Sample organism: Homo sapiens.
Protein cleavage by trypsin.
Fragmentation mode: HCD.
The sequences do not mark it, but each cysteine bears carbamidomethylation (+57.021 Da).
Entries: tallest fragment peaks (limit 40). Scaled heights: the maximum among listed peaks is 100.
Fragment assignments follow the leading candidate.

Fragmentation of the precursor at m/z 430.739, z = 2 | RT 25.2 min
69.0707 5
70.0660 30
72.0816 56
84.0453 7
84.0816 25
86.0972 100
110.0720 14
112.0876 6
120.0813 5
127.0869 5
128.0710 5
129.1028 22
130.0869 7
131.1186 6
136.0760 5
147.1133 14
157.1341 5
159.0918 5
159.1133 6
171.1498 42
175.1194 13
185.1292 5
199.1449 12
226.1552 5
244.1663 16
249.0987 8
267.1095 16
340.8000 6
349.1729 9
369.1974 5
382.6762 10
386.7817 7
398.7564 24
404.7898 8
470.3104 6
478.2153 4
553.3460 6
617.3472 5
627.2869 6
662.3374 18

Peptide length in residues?
8 residues.

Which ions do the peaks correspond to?
immonium V (72.0816); immonium E-H2O (84.0453); immonium K-NH3 (84.0816); immonium L/I (86.0972); y1-H2O (129.1028); y1-NH3 (130.0869); y1 (147.1133); internal AL-CO (157.1341); a2 (171.1498); internal AL (185.1292); b2 (199.1449); y3 (349.1729); y4 (478.2153); y6 (662.3374)

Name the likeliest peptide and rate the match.
#1 VVALESDK: 99%

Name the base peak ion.
Peak at m/z 86.0972, assigned immonium L/I: the immonium ion of leucine or isoleucine.

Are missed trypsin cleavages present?
Zero missed sites.